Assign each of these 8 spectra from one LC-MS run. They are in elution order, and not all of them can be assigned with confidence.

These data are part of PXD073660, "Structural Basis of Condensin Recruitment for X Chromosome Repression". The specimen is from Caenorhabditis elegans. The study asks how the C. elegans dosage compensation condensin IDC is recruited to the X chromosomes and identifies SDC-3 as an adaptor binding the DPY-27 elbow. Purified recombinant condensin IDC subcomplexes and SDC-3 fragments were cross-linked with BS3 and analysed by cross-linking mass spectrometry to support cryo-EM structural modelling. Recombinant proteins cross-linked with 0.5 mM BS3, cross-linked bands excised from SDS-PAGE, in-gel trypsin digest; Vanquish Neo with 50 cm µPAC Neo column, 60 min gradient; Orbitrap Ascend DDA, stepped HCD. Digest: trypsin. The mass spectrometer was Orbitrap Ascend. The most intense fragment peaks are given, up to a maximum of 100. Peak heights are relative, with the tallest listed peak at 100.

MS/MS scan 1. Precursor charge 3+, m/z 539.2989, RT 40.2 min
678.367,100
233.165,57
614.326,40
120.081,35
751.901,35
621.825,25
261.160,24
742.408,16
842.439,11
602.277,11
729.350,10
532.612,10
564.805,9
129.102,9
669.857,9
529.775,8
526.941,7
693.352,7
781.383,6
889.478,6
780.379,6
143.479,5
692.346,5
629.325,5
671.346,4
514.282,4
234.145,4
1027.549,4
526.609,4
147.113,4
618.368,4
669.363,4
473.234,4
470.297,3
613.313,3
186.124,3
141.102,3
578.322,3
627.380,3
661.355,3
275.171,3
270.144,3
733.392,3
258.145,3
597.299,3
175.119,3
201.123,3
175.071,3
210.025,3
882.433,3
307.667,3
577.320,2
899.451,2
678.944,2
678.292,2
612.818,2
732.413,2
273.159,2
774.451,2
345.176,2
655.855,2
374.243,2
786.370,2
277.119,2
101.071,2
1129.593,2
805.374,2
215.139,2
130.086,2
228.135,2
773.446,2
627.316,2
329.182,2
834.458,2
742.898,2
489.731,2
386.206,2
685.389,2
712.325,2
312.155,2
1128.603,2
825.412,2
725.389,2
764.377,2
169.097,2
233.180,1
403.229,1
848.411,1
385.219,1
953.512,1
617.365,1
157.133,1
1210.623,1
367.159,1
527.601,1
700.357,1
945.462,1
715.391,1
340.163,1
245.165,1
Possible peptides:
  LFLNTK(+57.02)IDPNQQK (0.75)
  none of these (0.25)
Fragment annotation:
147.113  y1
275.171  y2
403.229  y3
614.326  y5
307.667  y5 2+
729.350  y6
842.439  y7
1027.549  y8
514.282  y8 2+
1128.603  y9
564.805  y9 2+
621.825  y10 2+
678.367  y11 2+
751.901  y12 2+
261.160  b2
374.243  b3
774.451  b6
129.102  y1-H2O
130.086  y1-NH3
258.145  y2-NH3
385.219  y3-H2O
386.206  y3-NH3
597.299  y5-NH3
712.325  y6-NH3
825.412  y7-NH3
612.818  y10-H2O 2+
613.313  y10-NH3 2+
669.363  y11-H2O 2+
669.857  y11-NH3 2+
742.898  y12-H2O 2+
233.165  a2
228.135  int LN
329.182  int LNT
340.163  int PNQ
101.071  Q immonium
120.081  F immonium

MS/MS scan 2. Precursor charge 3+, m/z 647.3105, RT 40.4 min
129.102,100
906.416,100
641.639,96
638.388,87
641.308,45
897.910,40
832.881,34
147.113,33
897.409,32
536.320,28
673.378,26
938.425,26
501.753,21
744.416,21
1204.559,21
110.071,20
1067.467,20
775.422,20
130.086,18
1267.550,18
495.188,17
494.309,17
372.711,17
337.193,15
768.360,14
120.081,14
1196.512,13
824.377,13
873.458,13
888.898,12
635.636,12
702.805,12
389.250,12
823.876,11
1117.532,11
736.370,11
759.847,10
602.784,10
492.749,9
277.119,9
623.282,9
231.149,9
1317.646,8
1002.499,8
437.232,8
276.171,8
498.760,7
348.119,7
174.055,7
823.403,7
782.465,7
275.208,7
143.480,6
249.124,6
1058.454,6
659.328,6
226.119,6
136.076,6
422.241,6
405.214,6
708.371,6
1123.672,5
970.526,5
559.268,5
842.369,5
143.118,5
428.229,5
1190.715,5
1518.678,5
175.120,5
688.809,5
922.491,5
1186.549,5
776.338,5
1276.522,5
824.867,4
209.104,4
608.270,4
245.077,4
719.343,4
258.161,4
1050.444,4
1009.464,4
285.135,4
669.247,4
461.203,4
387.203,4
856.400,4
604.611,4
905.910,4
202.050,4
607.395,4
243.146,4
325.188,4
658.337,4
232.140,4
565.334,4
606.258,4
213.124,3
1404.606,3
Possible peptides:
  KFEW(+31.99)LSDEEAHFNKK (0.90)
Mods: dioxidation on W4
Elemental formula: C88H126N22O28
Intensity explained: 79%
Protein match: Mitotic chromosome and X-chromosome-associated protein mix-1 (mix-1, Q09591)
Taxon: Caenorhabditis elegans
Fragment annotation:
147.113  y1
275.208  y2
389.250  y3
536.320  y4
673.378  y5
337.193  y5 2+
744.416  y6
372.711  y6 2+
873.458  y7
437.232  y7 2+
1002.499  y8
501.753  y8 2+
1117.532  y9
559.268  y9 2+
1204.559  y10
602.784  y10 2+
1317.646  y11
659.328  y11 2+
768.360  y12 2+
832.881  y13 2+
906.416  y14 2+
604.611  y14 3+
276.171  b2
405.214  b3
623.282  b4
736.370  b5
823.403  b6
938.425  b7
1067.467  b8
1196.512  b9
1267.550  b10
1404.606  b11
702.805  b11 2+
776.338  b12 2+
897.409  b14 2+
129.102  y1-H2O
130.086  y1-NH3
428.229  y7-H2O 2+
492.749  y8-H2O 2+
1186.549  y10-H2O
1518.678  y12-NH3
759.847  y12-NH3 2+
823.876  y13-H2O 2+
897.910  y14-NH3 2+
258.161  b2-H2O
387.203  b3-H2O
606.258  b4-NH3
719.343  b5-NH3
461.203  b7-NH3 2+
1050.444  b8-NH3
888.898  b14-NH3 2+
708.371  a5
641.308  parent-H2O 3+
641.639  parent-NH3 3+
209.104  int AH
243.146  int NK
245.077  int DE
249.124  int FE-CO
277.119  int FE
285.135  int HF
348.119  int EW(+31.99)
495.188  int FEW(+31.99)
608.270  int FEW(+31.99)L
110.071  H immonium
120.081  F immonium
824.377  y13-H2O 2+ iso1

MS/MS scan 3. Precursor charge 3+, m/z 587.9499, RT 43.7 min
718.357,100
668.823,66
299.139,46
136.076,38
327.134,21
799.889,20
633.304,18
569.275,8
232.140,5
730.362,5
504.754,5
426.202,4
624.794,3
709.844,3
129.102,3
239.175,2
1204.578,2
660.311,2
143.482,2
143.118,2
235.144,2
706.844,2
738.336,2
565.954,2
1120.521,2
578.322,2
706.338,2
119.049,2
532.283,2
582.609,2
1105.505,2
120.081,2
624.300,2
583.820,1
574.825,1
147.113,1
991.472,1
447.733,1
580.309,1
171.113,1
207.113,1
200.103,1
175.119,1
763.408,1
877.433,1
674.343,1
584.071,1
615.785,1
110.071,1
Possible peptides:
  YYVAQENFPFRD(+57.02)R (0.65)
  none of these (0.35)
Fragment annotation:
175.119  y1
447.733  y6 2+
504.754  y7 2+
569.275  y8 2+
633.304  y9 2+
668.823  y10 2+
718.357  y11 2+
799.889  y12 2+
327.134  b2
426.202  b3
730.362  y5-NH3
877.433  y6-NH3
991.472  y7-NH3
1120.521  y8-NH3
624.300  y9-H2O 2+
624.794  y9-NH3 2+
660.311  y10-NH3 2+
709.844  y11-NH3 2+
299.139  a2
143.118  int VA-CO
171.113  int VA
200.103  int AQ
120.081  F immonium
136.076  Y immonium

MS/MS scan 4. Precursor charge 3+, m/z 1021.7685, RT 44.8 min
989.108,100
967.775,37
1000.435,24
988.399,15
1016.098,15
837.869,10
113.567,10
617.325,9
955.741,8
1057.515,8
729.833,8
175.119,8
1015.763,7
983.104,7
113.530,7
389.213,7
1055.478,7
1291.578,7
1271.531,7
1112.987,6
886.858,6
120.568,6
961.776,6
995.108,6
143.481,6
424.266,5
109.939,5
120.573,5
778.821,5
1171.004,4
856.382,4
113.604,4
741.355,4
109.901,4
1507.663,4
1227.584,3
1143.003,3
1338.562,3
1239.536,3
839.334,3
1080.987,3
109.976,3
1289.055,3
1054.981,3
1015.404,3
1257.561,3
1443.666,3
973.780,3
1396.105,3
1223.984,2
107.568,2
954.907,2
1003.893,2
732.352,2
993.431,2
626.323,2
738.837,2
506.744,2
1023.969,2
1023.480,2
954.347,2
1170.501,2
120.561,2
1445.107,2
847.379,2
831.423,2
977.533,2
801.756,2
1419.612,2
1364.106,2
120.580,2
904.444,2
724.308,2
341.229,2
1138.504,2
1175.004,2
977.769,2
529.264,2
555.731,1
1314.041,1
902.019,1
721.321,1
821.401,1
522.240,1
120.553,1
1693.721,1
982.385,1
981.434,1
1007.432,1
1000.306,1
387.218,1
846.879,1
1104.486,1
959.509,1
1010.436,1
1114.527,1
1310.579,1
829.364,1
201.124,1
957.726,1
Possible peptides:
  RALT(+79.97)SDDDRPYADTDSM(+15.99)PEVDLDVDR (0.98)
Mods: phosphorylation on T4 and oxidation on M17
Elemental formula: C121H192N35O54PS
Intensity explained: 62%
Protein match: Chromosome condensation protein dpy-27 (dpy-27, P48996)
Taxon: Caenorhabditis elegans
Fragment annotation:
175.119  y1
389.213  y3
617.325  y5
732.352  y6
831.423  y7
1057.515  y9
529.264  y9 2+
1291.578  y11
1507.663  y13
1693.721  y15
1055.478  y18 2+
1112.987  y19 2+
1170.501  y20 2+
1271.531  y22 2+
341.229  b3
522.240  b4
724.308  b6
839.334  b7
954.347  b8
555.731  b9 2+
778.821  b13 2+
886.858  b15 2+
1003.893  b17 2+
1223.984  b21 2+
1445.107  b25 2+
1227.584  y11-CH4SO
1443.666  y13-CH4SO
1023.480  y18-CH4SO 2+
1080.987  y19-CH4SO 2+
1104.486  y19-NH3 2+
1138.504  y20-CH4SO 2+
1239.536  y22-CH4SO 2+
424.266  b4-H3PO4
626.323  b6-H3PO4
741.355  b7-H3PO4
856.382  b8-H3PO4
506.744  b9-H3PO4 2+
729.833  b13-H3PO4 2+
837.869  b15-H3PO4 2+
954.907  b17-H3PO4 2+
1175.004  b21-H3PO4 2+
1289.055  b23-H3PO4 2+
1396.105  b25-H3PO4 2+
989.108  parent-H3PO4 3+
1000.435  parent-CH4SO 3+
1015.763  parent-H2O 3+
1016.098  parent-NH3 3+
1171.004  y20 2+ iso1

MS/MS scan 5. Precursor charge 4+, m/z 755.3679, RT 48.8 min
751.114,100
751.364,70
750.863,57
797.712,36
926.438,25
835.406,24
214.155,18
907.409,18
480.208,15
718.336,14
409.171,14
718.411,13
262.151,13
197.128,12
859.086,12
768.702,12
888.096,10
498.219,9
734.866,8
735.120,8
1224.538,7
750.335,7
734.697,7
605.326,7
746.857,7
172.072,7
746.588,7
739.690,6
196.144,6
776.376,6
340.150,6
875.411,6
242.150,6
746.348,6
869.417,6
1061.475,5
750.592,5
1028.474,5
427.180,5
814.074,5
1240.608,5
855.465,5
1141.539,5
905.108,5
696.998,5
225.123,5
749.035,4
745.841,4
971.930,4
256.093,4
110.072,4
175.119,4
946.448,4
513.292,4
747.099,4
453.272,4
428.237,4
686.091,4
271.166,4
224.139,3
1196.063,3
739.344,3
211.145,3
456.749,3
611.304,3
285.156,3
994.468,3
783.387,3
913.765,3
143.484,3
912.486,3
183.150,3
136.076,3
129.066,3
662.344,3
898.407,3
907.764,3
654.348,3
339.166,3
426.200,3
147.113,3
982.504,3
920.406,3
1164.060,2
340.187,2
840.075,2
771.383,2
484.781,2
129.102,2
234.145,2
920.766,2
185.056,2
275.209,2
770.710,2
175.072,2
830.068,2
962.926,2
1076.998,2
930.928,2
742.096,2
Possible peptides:
  QIDSALSSGTVM(+15.99)RDSNGEEIH(+57.02)LTLESR (0.25)
  QIDSALSSGTVM(+15.99)RDSNGE(+57.02)EIHLTLESR (0.20)
  QIDSALSSGTVM(+15.99)RDSNGEE(+57.02)IHLTLESR (0.20)
  none of these (0.35)
The doubt is over which residue is modified.
Fragment annotation (first sequence):
175.119  y1
262.151  y2
605.326  y5
718.411  y6
912.486  y7
456.749  y7 2+
513.292  y8 2+
771.383  y13 2+
739.690  y19 3+
768.702  y20 3+
1196.063  y21 2+
797.712  y21 3+
835.406  y22 3+
859.086  y23 3+
888.096  y24 3+
926.438  y25 3+
242.150  b2
739.344  b14 2+
1164.060  y21-CH4SO 2+
224.139  b2-H2O
225.123  b2-NH3
339.166  b3-H2O
340.150  b3-NH3
426.200  b4-H2O
427.180  b4-NH3
498.219  b5-NH3
611.304  b6-NH3
214.155  a2
750.863  parent-H2O 4+
751.114  parent-NH3 4+
172.072  int NG
175.072  int SS
110.072  H immonium
751.364  parent-NH3 4+ iso1

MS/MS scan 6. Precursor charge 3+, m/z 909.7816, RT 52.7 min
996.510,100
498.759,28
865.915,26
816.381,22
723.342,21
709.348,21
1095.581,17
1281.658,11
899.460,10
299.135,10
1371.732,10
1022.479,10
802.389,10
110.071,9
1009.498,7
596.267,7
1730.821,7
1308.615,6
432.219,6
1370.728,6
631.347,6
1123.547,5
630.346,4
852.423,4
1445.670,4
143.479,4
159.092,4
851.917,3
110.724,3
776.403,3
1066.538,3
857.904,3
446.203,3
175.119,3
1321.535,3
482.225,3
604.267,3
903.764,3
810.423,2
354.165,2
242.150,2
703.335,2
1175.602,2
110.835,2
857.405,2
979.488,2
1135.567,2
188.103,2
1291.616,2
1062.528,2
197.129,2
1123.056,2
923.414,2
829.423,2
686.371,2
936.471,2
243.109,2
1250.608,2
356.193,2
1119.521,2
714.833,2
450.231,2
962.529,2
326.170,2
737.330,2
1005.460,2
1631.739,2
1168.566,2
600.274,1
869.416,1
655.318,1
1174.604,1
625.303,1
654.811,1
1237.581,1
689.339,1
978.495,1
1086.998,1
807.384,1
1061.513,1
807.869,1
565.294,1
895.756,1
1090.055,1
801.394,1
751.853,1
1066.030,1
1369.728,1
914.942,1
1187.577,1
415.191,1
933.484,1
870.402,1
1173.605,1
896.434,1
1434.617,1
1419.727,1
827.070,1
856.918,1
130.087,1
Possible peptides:
  EEIQNIGKN(-17.03)DNAHWVPPVVGDQER (0.20)
  EEIQNIGKNDN(-17.03)AHWVPPVVGDQER (0.10)
  none of these (0.70)
The doubt is over which residue is modified.
Fragment annotation (first sequence):
175.119  y1
432.219  y3
604.267  y5
703.335  y6
899.460  y8
450.231  y8 2+
996.510  y9
498.759  y9 2+
1095.581  y10
1281.658  y11
1009.498  b9
914.942  b16 2+
1062.528  b19 2+
415.191  y3-NH3
978.495  y9-H2O
979.488  y9-NH3
354.165  b3-H2O
482.225  b4-H2O
596.267  b5-H2O
709.348  b6-H2O
714.833  b13-H2O 2+
807.869  b14-H2O 2+
857.405  b15-H2O 2+
857.904  b15-NH3 2+
903.764  parent-H2O 3+
197.129  int VP
242.150  int IQ
243.109  int QN
356.193  int IQN
565.294  int PPVVGD
110.071  H immonium
159.092  W immonium

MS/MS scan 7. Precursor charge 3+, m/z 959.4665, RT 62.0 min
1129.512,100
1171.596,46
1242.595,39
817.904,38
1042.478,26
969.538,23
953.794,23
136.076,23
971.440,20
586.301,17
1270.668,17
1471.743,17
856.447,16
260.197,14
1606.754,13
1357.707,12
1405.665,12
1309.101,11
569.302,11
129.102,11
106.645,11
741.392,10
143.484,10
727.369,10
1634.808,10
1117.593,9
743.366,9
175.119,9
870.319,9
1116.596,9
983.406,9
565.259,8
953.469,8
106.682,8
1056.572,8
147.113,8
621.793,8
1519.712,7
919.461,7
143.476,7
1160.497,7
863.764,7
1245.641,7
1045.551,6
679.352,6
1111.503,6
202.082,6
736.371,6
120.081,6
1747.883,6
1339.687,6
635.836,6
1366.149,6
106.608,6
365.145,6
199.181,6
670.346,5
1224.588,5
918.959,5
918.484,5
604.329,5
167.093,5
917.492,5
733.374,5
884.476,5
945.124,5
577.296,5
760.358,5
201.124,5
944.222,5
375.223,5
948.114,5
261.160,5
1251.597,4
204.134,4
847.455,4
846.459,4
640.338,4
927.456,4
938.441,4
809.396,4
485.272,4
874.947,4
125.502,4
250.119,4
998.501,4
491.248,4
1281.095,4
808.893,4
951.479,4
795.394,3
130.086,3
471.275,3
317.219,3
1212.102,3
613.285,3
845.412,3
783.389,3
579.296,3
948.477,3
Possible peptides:
  ATDLRADLLSDVSNYISADDTAH(+57.02)DLK (0.90)
Mods: carbamidomethylation on H23
Elemental formula: C121H194N34O47
Intensity explained: 73%
Protein match: Condensin complex subunit dpy-26 (dpy-26, G5EGE9)
Taxon: Caenorhabditis elegans
Fragment annotation:
147.113  y1
260.197  y2
375.223  y3
569.302  y4
640.338  y5
741.392  y6
971.440  y8
1042.478  y9
1129.512  y10
565.259  y10 2+
1242.595  y11
621.793  y11 2+
1405.665  y12
1519.712  y13
760.358  y13 2+
1606.754  y14
863.764  y23 3+
743.366  b7
856.447  b8
969.538  b9
485.272  b9 2+
1056.572  b10
1171.596  b11
586.301  b11 2+
1270.668  b12
635.836  b12 2+
1357.707  b13
679.352  b13 2+
1471.743  b14
736.371  b14 2+
1634.808  b15
817.904  b15 2+
1747.883  b16
953.469  b18 2+
1251.597  b23 2+
1309.101  b24 2+
129.102  y1-H2O
130.086  y1-NH3
1111.503  y10-H2O
1224.588  y11-H2O
613.285  y11-NH3 2+
577.296  b11-H2O 2+
1339.687  b13-H2O
670.346  b13-H2O 2+
727.369  b14-H2O 2+
808.893  b15-H2O 2+
809.396  b15-NH3 2+
953.794  parent-NH3 3+
201.124  int LS
202.082  int SN
365.145  int SNY
136.076  Y immonium

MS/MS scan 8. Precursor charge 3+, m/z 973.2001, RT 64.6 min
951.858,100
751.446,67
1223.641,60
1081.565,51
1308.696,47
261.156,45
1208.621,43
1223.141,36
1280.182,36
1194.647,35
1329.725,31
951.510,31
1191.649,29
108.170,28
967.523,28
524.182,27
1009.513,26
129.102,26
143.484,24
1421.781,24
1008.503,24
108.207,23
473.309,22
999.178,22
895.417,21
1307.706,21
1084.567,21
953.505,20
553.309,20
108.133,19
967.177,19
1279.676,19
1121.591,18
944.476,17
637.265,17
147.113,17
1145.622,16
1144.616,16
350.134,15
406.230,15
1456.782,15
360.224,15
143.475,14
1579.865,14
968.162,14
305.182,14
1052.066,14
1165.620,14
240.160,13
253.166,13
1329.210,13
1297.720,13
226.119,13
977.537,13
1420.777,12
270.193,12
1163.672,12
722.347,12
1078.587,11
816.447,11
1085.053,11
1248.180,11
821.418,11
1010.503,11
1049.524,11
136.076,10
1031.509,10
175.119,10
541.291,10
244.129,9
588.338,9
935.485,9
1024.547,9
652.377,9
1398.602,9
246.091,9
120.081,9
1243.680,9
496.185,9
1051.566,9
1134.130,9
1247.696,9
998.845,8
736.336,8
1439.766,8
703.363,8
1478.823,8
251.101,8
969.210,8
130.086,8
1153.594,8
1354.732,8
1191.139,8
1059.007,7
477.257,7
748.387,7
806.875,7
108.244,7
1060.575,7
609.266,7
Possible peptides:
  K(+27.99)IRPADVVPETIM(+15.99)TKIGAHIDDIVNK (0.30)
  KIRPADVVPETIM(+15.99)TK(+27.99)IGAHIDDIVNK (0.05)
  none of these (0.65)
The doubt is over which residue is modified.
Fragment annotation (first sequence):
147.113  y1
261.156  y2
360.224  y3
473.309  y4
588.338  y5
703.363  y6
816.447  y7
953.505  y8
477.257  y8 2+
1024.547  y9
1081.565  y10
541.291  y10 2+
1194.647  y11
1051.566  b19 2+
1165.620  b21 2+
1223.141  b22 2+
1279.676  b23 2+
1329.210  b24 2+
130.086  y1-NH3
244.129  y2-NH3
935.485  y8-H2O
1153.594  y21-H2O 2+
253.166  b4-H2O 2+
129.102  a1
967.523  parent-NH3 3+
1052.066  b19 2+ iso1
1223.641  b22 2+ iso1
1280.182  b23 2+ iso1